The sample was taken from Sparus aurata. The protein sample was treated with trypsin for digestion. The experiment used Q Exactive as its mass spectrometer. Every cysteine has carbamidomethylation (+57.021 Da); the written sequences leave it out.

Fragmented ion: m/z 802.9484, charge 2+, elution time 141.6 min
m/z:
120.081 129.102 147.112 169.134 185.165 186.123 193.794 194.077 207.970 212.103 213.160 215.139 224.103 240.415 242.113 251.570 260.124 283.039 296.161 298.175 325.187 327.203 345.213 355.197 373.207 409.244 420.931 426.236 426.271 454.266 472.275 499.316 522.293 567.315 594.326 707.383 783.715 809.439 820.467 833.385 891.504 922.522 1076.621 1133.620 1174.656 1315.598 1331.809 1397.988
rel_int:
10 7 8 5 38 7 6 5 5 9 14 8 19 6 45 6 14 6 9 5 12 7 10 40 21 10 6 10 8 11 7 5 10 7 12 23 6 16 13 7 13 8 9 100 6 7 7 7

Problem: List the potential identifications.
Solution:
* GTTLVPNLTSVLFDK (prob. 0.99)

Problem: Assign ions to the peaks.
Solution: 120.081 is imm. F, 129.102 is y1-H2O, 147.112 is y1, 185.165 is LV-CO internal, 212.103 is PN internal, 213.160 is LV internal, 215.139 is TL internal, 242.113 is b3-H2O, 260.124 is b3, 325.187 is PNL internal, 345.213 is a4, 355.197 is b4-H2O, 373.207 is b4, 426.236 is PNLT internal, 454.266 is b5-H2O, 472.275 is b5, 522.293 is y4, 567.315 is y10++, 809.439 is y7, 922.522 is y8, 1133.620 is y10

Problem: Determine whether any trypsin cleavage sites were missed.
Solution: The peptide contains none.